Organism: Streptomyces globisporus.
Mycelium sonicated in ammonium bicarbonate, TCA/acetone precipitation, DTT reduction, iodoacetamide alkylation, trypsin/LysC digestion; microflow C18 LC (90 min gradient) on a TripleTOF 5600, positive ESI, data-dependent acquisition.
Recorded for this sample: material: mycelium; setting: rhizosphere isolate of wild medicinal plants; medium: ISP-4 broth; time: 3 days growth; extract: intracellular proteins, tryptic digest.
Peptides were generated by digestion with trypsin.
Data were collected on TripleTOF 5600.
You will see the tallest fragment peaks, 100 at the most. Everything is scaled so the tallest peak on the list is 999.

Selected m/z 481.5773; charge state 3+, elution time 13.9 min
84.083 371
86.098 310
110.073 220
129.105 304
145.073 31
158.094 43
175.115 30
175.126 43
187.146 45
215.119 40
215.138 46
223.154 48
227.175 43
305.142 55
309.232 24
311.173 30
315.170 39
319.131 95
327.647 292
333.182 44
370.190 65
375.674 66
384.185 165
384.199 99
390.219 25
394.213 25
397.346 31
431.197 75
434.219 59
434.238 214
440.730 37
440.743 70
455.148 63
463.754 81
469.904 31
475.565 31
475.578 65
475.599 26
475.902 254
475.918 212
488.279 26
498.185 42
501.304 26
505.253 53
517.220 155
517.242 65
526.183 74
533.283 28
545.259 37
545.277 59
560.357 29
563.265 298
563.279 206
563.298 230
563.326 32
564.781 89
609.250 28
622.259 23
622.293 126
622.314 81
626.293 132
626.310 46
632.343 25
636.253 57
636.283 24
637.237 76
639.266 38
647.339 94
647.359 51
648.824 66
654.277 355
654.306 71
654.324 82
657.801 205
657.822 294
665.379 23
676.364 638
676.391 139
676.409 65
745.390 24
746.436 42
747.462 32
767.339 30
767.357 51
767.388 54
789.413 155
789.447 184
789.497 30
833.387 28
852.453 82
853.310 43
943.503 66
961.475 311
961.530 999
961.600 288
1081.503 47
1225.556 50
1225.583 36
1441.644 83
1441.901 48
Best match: KADSDHLLETTGR
Certainty: very strong
Not ruled out: nothing close
Chemical formula: C59H99N19O23
Explained intensity: 41%
Bond coverage: 9 of 12
From protein: Ketol-acid reductoisomerase (NADP(+)) (ilvC, A0A423UYU1)
Peaks accounted for:
- 676.364: y6
- 654.277: b6
- 86.098: imm. L/I
- 657.822: y12(2+)
- 327.647: b6(2+)
- 475.902: precursor-NH3(3+)
- 110.073: imm. H
- 434.238: y4
- 563.279: y5
- 789.447: y7
- 384.185: b7(2+)
- 517.220: b5
- 626.293: b12-NH3(2+)
- 622.293: y11(2+)
- 319.131: b6-NH3(2+)
- 564.781: y10(2+)
- 463.754: y8(2+)
- 375.674: b7-NH3(2+)
- 648.824: y12-H2O(2+)
- 475.578: precursor-H2O(3+)
- 505.253: b9(2+)
- 767.357: b7
- 333.182: y3
- 158.094: y1-NH3
- 227.175: internal LL
- 315.170: b3
- 545.259: y5-H2O
- 440.730: b8(2+)
- 1225.583: y11-H2O
- 636.283: b6-H2O